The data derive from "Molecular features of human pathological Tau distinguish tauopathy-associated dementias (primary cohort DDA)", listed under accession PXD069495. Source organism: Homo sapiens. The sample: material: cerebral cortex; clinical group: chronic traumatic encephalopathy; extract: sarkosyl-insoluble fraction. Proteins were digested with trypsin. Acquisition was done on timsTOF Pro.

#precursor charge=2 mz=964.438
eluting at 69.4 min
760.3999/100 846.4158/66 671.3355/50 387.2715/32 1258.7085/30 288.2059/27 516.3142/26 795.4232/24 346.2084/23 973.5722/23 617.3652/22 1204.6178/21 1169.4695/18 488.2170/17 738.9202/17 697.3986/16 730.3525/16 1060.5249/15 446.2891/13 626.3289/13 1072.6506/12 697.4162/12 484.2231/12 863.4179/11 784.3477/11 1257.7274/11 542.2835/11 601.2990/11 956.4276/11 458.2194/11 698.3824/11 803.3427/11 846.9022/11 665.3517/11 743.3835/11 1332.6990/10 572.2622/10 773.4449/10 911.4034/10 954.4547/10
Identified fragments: 288.2059 [y2 +LR], 387.2715 [y3 +V], 516.3142 [y4 +E], 760.3999 [y6 +PM(+15.99)], 911.4034 [y7 +C(+47.98)], 730.3525 [b7], 743.3835 [y6-NH3]
Candidate: GTFVHSTWTC(+47.98)PM(+15.99)EVLR
Probability: 30%
Close rivals: GTFVHSTWTC(+47.98)P(+15.99)MEVLR (10%); something else (60%)
Neutral mass: 1926.861 Da